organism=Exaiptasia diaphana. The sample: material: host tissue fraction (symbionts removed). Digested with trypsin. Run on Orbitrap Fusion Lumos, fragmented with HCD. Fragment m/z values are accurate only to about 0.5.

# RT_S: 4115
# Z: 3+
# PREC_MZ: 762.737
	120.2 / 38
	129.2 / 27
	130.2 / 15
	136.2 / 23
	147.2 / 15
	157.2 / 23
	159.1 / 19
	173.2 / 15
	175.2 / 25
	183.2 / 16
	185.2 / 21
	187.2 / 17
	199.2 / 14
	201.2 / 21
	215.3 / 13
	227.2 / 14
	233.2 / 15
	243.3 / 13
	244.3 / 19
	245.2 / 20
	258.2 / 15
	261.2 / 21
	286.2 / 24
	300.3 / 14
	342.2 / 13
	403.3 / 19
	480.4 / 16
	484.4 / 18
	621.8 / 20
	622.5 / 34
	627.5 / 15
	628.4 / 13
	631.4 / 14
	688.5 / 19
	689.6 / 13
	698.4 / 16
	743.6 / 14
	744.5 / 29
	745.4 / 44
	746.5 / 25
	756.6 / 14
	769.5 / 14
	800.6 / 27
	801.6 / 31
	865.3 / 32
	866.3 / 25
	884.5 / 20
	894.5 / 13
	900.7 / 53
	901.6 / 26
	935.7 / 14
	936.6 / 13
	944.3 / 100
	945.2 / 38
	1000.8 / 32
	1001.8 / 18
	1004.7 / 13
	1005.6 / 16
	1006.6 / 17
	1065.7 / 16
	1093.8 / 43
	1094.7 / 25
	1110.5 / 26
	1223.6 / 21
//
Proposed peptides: unassigned